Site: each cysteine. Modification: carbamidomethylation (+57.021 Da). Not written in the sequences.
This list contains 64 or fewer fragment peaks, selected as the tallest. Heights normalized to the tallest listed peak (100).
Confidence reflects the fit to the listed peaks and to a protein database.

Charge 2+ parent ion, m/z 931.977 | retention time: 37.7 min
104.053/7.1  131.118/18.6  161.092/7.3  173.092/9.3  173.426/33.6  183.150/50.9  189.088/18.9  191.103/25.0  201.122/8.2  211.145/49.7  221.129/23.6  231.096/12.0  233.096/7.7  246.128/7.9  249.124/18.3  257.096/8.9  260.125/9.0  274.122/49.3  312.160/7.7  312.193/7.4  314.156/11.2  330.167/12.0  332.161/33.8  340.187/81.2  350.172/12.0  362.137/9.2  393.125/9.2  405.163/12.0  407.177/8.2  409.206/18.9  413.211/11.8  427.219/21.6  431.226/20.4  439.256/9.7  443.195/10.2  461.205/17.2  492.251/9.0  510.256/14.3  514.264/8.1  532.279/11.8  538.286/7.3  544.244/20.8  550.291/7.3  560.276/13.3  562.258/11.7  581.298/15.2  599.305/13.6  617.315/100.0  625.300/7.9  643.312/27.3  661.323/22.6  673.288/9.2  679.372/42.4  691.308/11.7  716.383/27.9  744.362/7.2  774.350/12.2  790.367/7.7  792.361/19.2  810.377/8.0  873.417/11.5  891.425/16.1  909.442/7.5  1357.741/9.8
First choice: LCMTPPTLEQFVEAVK - 60% or another sequence or form - 40%
Observed mass: 1861.939 Da
Labelled peaks: 104.053 -> immonium M, 246.128 -> a2, 274.122 -> b2, 405.163 -> b3, 679.372 -> y12^2, 1357.741 -> y12

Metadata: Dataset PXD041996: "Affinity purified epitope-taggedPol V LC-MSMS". Material from Arabidopsis thaliana was analysed. Sample conditions: strain: T87 cell line; material: cultured cells; genotype: stably expressing 3xFLAG-10xHis-NRPE1 and GFP; extract: anti-FLAG affinity purified Pol V complex; medium: JPL3 medium. Protease used: trypsin. Mass spectrometer: Q Exactive. Fragmentation method: HCD.